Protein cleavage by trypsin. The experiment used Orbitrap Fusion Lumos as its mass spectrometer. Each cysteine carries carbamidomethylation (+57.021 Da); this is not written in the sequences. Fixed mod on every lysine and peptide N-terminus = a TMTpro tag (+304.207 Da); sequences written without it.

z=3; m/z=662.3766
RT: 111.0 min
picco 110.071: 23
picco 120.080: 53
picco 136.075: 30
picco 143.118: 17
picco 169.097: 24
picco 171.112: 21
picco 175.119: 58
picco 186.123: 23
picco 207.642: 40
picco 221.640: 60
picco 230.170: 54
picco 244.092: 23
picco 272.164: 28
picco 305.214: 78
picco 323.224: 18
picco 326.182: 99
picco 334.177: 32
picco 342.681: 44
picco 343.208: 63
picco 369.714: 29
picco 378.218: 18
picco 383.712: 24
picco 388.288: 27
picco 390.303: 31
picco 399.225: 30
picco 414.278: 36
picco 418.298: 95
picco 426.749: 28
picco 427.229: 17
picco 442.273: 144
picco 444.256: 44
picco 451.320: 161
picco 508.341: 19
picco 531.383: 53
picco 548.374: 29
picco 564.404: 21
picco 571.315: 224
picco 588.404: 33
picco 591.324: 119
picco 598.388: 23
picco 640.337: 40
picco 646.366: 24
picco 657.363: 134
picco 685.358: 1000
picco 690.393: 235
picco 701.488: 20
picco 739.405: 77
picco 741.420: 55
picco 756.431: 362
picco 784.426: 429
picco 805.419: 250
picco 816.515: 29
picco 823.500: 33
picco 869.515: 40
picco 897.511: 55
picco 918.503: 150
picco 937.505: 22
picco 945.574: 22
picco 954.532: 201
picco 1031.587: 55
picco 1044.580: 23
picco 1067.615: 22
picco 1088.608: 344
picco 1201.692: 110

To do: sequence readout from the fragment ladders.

Neutral precursor mass: 1984.108 Da, from m/z 662.3766 at charge 3+.

Take water plus a proton (19.018) as the start and read the y series from the C-terminus:
y1 175.119: +156.101 = R
y3 343.208: +168.089 = a gap that could be A + P
y4 444.256: +101.048 = T
y5 591.324: +147.068 = F
y6 690.393: +99.069 = V
y7 805.419: +115.026 = D
y8 918.503: +113.084 = L/I
y9 1031.587: +113.084 = L/I
y10 1088.608: +57.021 = G
y11 1201.692: +113.084 = L/I
Between the last y ion and the whole peptide (MH+): 783.42 = an unassigned stretch

Reading the b ions from the N-terminus, with a proton (1.007) as the start:
b1 442.273: +441.266 = H with the terminal +304.21
b2 571.315: +129.042 = E
b3 685.358: +114.043 = N
b4 784.426: +99.068 = V
b5 897.511: +113.085 = L/I
b6 954.532: +57.021 = G
b7 1067.615: +113.083 = L/I

Result: HENVLGLLDVFT<gap 168.089>R, incomplete where a mass is shown. Each L may be isoleucine.

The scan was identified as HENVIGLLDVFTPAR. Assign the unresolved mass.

168.089: PA, 168.090 by calculation
Total: 1984.107 Da calculated, 1984.108 Da from the precursor.

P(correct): 0.99
Peak assignments: b3 685.36, b4 784.43, a4 756.43, y10 1088.61, y7 805.42, y6 690.39, b2 571.32, b6 954.53, y8 918.50, b1 442.27, a3 657.36, y5 591.32, y11 1201.69, y3-NH3 326.18, cleaved tag 305.21, y3 343.21, b1²⁺ 221.64, y1 175.12, y9 1031.59, b5 897.51, immonium F 120.08, y4 444.26, a5 869.52, a1 414.28, b3-H2O²⁺ 334.18, internal-GLLD 399.23, internal-PA 169.10, b4-H2O²⁺ 383.71, immonium H 110.07, internal-EN 244.09, b7 1067.62, b6-NH3 937.51, internal-IG 171.11, y4-NH3 427.23, internal-IG-CO 143.12